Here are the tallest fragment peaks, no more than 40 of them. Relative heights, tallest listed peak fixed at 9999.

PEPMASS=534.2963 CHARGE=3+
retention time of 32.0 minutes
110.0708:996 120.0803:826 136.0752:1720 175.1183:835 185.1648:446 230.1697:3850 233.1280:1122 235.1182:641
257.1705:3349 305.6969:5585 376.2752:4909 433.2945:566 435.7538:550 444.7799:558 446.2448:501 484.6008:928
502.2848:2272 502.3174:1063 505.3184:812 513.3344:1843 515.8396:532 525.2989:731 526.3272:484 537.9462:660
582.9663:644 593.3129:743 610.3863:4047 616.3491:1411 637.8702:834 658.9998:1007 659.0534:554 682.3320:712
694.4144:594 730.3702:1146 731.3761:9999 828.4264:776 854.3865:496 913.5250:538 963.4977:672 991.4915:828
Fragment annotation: 110.0708 (H immonium) | 136.0752 (Y immonium) | 230.1697 (whole tag) | 235.1182 (internal-PH) | 257.1705 (y2^2) | 305.6969 (y3^2) | 376.2752 (y1) | 435.7538 (y5^2) | 513.3344 (y2) | 610.3863 (y3) | 616.3491 (b4) | 731.3761 (b5) | 828.4264 (b6) | 963.4977 (a7) | 991.4915 (b7)
Candidate: (tmt)-ISGEDPYPHK(tmt)
Conf.: 99%
Mods: a TMT 6/10/11-plex tag on the N-terminus and a TMT 6/10/11-plex tag on K10
Theoretical neutral mass: 1599.8663 Da
Error: +0.5 ppm
Share of listed intensity explained: 68%
Bond coverage: 6 of 9
Species: Felis catus
Measured neutral mass: 1599.867 Da
Order taken from the database: I1-E4

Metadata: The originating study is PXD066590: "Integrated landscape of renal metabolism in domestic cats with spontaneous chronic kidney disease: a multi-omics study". Sample: Felis catus. Digestion was done with trypsin. The instrument was Orbitrap Fusion Lumos.